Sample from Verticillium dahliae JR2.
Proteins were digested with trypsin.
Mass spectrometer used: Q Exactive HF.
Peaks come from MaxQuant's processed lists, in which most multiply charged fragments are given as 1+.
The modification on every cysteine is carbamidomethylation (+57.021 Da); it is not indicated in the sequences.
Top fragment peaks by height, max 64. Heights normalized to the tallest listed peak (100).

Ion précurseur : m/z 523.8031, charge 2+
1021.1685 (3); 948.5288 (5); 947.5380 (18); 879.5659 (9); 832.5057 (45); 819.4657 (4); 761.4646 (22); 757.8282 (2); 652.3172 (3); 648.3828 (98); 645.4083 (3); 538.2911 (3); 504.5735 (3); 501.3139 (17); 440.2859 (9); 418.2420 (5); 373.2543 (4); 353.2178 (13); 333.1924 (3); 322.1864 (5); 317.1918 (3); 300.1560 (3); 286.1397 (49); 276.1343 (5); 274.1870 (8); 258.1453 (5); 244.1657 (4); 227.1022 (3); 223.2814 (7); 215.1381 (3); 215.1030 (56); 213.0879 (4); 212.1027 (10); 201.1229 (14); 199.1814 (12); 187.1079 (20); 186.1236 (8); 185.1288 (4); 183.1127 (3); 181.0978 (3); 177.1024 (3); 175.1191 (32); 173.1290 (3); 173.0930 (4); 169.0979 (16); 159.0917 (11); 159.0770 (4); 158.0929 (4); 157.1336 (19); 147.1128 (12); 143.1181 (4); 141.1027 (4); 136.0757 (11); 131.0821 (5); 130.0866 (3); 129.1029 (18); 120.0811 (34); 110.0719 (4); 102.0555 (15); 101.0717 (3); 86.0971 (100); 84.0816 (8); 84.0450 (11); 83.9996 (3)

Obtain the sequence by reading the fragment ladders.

The 2+ precursor at m/z 523.8031 corresponds to a neutral mass of 1045.592 Da.

Take water plus a proton (19.018) as the start and read the y series from the C-terminus:
y1 175.1191: +156.1013 = R
y2 274.1870: +99.0679 = V
y3 373.2543: +99.0673 = V
y4 501.3139: +128.0596 = Q
y5 648.3828: +147.0689 = F
y6 761.4646: +113.0818 = L/I
y7 832.5057: +71.0411 = A
y8 947.5380: +115.0323 = D
Mass difference, last y ion to MH+: 99.06 = V

Start at 1.007 (a proton) and follow the b series from the N-terminus:
b2 215.1030: +214.0957 = a gap, perhaps D + V
b3 286.1397: +71.0367 = A

Answer: the peptide is VDAIFQVVR, with calculated mass 1045.592 Da. These steps cannot tell L from I.

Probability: 99%
Fragment matches: [(84.05, "Q-NH3 immonium"), (86.10, "L/I immonium"), (101.07, "Q immonium"), (120.08, "F immonium"), (157.13, "internal AI-CO"), (158.09, "y1-NH3"), (175.12, "y1"), (185.13, "internal AI"), (187.11, "a2"), (215.10, "b2"), (258.15, "a3"), (274.19, "y2"), (276.13, "internal FQ"), (286.14, "b3"), (300.16, "internal DAI"), (373.25, "y3"), (501.31, "y4"), (648.38, "y5"), (761.46, "y6"), (832.51, "y7"), (947.54, "y8")]